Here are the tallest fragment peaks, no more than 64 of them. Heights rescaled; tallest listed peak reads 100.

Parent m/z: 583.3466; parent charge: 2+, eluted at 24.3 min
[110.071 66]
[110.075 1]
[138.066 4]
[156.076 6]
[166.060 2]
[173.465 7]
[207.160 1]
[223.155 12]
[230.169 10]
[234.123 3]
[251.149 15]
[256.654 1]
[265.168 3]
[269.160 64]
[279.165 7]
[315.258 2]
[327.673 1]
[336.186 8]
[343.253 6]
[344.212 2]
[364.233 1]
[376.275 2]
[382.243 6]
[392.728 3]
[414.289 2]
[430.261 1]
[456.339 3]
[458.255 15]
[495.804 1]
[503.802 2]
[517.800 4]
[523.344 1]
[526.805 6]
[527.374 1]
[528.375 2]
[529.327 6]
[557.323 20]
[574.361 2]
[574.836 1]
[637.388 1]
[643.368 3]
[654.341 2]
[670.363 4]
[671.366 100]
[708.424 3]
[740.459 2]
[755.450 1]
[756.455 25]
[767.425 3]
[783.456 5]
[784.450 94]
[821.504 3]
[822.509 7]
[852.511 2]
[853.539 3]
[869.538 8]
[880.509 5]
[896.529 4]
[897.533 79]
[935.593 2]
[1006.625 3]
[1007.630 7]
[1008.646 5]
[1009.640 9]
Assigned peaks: imm(H) 110.071, tag ion 230.169, y2-H2O 251.149, y2 269.160, b1 344.212, y3-H2O 364.233, y3 382.243, a2 430.261, b2 458.255, b7++ 517.800, a3 529.327, b3 557.323, parent-NH3++ 574.836, a4 643.368, b4-NH3 654.341, b4 671.366, a5 756.455, b5-NH3 767.425, b5 784.450, a6 869.538, b6-NH3 880.509, b6 897.533
Putative peptide: (tmt)-NNVNILHI - almost certain
Chemical formula: C49[13C]4H89N14[15N]O14
Calculated monoisotopic mass: 1164.6818 Da
Share of listed intensity explained: 78%
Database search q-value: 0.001
From protein: Carboxylic ester hydrolase (CTHT_0020750, G0S3E7)
Residues: 569-576
Protein's organism: Chaetomium thermophilum
Observed mass: 1164.679 Da

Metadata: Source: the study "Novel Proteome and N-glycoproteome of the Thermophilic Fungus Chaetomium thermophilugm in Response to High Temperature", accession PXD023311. This sample is of Thermochaetoides thermophila origin. Conditions of this sample: strain: CGMCC 3.17990; material: mycelium; medium: CCM medium; time: 3 days growth; temperature: 30, 50 and 55 °C mixed in one TMT set; fraction: 12. Protease for the digest: trypsin. Note that the data were acquired on Q Exactive Plus with HCD fragmentation.